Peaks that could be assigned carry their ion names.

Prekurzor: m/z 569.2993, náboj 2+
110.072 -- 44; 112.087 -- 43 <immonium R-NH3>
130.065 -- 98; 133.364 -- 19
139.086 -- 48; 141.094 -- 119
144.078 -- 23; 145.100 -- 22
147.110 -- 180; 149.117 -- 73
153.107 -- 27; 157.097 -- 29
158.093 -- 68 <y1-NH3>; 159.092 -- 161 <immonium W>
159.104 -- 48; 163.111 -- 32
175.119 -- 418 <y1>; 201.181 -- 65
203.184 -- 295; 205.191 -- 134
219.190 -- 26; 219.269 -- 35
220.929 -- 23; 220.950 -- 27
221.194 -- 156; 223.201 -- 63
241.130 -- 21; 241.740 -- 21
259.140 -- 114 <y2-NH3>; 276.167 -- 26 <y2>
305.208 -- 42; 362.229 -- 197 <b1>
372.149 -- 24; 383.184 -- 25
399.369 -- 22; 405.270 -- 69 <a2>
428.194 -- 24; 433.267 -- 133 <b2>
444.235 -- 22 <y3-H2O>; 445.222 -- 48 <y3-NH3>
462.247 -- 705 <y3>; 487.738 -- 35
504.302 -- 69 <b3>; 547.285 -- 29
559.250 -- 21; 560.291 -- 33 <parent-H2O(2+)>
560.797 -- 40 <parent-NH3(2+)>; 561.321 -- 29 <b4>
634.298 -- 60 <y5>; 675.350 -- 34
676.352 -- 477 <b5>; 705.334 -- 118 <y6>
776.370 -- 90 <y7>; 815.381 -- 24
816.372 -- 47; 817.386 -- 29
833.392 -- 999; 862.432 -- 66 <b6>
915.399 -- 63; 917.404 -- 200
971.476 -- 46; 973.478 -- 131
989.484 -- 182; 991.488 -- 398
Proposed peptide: (itraq8)-GAAGDWTR (99%)
Molecular formula: C42[13C]7H76N15[15N]O15
Error: -3.6 ppm
Cleavages seen: 7 of 7
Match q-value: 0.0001
Precursor neutral mass: 1136.584 Da
Order not fixed by the main ion series: none

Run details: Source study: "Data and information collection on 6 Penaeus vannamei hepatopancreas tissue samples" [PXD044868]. The specimen is from Penaeus vannamei. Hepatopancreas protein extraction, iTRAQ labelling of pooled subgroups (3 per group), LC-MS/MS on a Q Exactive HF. The sample: material: hepatopancreas; treatment: white spot syndrome virus infection; time: 12 h post infection. Cleavage enzyme: trypsin. Source instrument: Q Exactive HF.